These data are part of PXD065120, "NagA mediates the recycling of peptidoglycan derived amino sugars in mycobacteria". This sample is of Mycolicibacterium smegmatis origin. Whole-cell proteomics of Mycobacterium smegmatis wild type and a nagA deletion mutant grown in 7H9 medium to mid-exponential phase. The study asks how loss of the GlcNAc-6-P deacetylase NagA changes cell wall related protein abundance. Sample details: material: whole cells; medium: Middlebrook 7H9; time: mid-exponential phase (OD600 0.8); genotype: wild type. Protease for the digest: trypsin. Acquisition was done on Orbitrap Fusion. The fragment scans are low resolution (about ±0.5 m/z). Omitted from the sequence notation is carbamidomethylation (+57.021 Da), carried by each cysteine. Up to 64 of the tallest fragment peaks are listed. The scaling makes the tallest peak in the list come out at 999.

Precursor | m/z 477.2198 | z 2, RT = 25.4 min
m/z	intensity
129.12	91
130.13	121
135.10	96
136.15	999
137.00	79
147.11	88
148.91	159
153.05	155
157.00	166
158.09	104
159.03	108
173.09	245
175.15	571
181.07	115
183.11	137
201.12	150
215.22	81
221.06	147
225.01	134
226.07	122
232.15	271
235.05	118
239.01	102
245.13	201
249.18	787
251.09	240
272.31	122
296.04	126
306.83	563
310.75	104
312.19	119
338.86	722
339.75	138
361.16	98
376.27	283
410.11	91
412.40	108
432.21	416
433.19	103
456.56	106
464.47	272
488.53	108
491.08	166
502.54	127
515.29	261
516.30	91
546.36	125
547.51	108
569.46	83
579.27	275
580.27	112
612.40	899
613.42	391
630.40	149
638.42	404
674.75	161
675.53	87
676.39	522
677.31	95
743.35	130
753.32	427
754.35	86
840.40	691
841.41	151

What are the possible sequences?
LSDFDSNR
Confidence: 99%

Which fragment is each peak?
{"175.15": "y1", "376.27": "y3", "638.42": "y5", "753.32": "y6", "840.40": "y7", "201.12": "b2", "183.11": "b2-H2O", "173.09": "a2", "754.35": "y6 isotope", "841.41": "y7 isotope"}

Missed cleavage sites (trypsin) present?
Count: 0.

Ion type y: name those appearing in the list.
y1, y3, y5, y6 and y7.